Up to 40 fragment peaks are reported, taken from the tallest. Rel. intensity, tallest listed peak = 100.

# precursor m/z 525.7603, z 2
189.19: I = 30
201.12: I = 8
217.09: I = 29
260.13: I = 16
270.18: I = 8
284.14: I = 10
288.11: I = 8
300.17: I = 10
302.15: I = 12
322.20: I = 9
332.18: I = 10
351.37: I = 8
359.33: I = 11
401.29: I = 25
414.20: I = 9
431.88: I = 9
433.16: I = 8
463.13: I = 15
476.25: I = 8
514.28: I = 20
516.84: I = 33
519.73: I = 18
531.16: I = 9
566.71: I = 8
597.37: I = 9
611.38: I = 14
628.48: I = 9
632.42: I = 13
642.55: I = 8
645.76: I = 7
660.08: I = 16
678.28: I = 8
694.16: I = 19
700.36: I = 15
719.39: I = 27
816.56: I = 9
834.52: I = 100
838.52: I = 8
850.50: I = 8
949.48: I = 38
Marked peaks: 260.13 y2, 359.33 y3, 632.42 y5, 719.39 y6, 834.52 y7, 949.48 y8, 217.09 b2, 332.18 b3, 189.19 a2, 516.84 precursor-H2O 2+
Possible identities:
1. TDDSC(cam)IVLK (very high, 99%)
PTMs: carbamidomethylation on C5; Calculated monoisotopic mass: 1049.5063 Da; Precursor mass error: -0.3 ppm; Intensity explained: 48%; Cleavages seen: 6 of 8; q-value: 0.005; Source protein: Armadillo repeat-containing protein 8 (Armc8, Q9DBR3); Organism: Mus musculus; Precursor neutral mass: 1049.506 Da; Stretches of unproven order: C5-I6, L8-K9

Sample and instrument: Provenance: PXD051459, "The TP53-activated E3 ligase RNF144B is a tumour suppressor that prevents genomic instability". Species sampled: Mus musculus. The sample: material: oncogene-expressing (E1A, HRas G12V) mouse embryonic fibroblasts; genotype: control shRNA (Renilla); medium: DMEM with 10% FBS. enzyme=trypsin. Data were collected with HCD fragmentation on Orbitrap Eclipse. Fragments were measured at unit resolution, so match them within 0.5 m/z.